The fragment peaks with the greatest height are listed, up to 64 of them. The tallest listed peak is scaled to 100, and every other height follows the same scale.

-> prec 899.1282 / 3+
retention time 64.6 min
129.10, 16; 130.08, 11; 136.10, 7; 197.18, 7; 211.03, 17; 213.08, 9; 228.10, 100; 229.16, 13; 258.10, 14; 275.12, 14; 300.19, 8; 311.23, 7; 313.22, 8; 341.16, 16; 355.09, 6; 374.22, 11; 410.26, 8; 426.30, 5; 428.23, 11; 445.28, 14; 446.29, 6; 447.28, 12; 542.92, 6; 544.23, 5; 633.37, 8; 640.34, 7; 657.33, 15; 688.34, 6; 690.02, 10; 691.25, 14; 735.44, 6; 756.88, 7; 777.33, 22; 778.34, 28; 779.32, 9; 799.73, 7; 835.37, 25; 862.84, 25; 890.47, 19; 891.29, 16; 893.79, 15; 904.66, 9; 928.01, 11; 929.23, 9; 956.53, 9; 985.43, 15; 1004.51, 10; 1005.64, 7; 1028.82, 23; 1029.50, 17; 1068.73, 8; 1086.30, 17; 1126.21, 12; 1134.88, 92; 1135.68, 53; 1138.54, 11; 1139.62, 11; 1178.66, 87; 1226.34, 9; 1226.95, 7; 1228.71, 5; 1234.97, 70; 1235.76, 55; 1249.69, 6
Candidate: VQISPDSGGMPERIVSLTGNPDAVQK
Confidence: very strong
Next best: -
Precursor error: -0.7 ppm
Matched intensity: 49%
Labelled peaks: 129.10: y1-H2O; 211.03: b2-NH3; 228.10: b2; 258.10: y2-NH3; 275.12: y2; 313.22: a3; 341.16: b3; 374.22: y3; 410.26: b4-H2O; 428.23: b4; 445.28: y4; 542.92: y15+++; 657.33: y6; 756.88: y22+++; 862.84: y16++; 928.01: y17++; 956.53: y18++; 985.43: y19++; 1028.82: y20++; 1068.73: b21++; 1086.30: y21++; 1126.21: b22++; 1134.88: y22++; 1228.71: y12; 1234.97: y24++

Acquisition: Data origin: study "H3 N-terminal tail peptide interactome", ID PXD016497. Source species: Xenopus laevis. Experimental condition: material: egg extract; extract: biotinylated H3.3 N-terminal tail peptide pull-down, streptavidin beads. enzyme=trypsin. Instrument used: Orbitrap Fusion. Fragmentation used: HCD. Fragment m/z values are accurate only to about 0.5.